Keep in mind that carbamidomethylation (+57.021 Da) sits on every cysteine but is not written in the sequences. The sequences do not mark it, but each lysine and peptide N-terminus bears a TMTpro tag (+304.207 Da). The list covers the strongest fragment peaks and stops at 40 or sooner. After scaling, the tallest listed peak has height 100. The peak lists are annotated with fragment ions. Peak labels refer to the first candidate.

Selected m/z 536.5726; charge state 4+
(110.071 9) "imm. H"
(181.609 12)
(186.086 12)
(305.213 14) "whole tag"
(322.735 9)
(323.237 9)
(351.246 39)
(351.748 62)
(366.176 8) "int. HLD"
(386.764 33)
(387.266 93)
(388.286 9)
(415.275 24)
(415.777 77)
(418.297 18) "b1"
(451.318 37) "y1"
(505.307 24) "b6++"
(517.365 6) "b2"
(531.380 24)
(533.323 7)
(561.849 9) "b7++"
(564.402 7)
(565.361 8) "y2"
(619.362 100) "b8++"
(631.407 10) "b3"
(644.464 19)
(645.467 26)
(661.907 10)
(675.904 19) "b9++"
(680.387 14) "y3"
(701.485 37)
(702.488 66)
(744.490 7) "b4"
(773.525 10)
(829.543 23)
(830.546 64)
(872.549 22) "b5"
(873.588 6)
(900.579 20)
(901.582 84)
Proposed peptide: LVNLQHLDLLN(deam)NK
How sure: moderate, 80%
Other possibilities: LVNLQHLDLLNN(deam)K (very low, 20%)
Protein: Leucine-rich repeat-containing protein 59 (LRRC59, Q96AG4); Protein positions: 84-96; Measured neutral mass: 2142.261 Da

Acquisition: The sample was prepared from Homo sapiens. Sample conditions: material: Merkel cell carcinoma cells. For digestion, trypsin was used. Measured on Orbitrap Eclipse (HCD).